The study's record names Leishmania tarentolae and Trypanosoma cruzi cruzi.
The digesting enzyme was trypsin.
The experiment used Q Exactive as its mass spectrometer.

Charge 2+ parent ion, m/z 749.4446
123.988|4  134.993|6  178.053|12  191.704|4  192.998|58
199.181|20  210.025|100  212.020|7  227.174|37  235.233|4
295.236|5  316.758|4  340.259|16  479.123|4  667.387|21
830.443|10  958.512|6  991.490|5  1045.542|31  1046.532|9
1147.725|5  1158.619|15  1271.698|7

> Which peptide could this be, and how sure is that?
* LLLISQYPQLGPR [99%]

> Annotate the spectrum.
667.39: y6
830.44: y7
958.51: y8
1045.54: y9
1158.62: y10
1271.70: y11
227.17: b2
340.26: b3
199.18: a2

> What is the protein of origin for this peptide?
Guide RNA-binding protein of 21 kDa (C4B63_19g26, A0A2V2VIE6, Trypanosoma cruzi), residues 55 to 67 (not unique: other genes encoding it, 2).

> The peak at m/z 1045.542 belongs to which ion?
That peak, m/z 1045.542, is y9: the last 9 residues (SQYPQLGPR), charge 1+.

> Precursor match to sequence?
Theory gives m/z 749.4430; the error is then +2.1 ppm.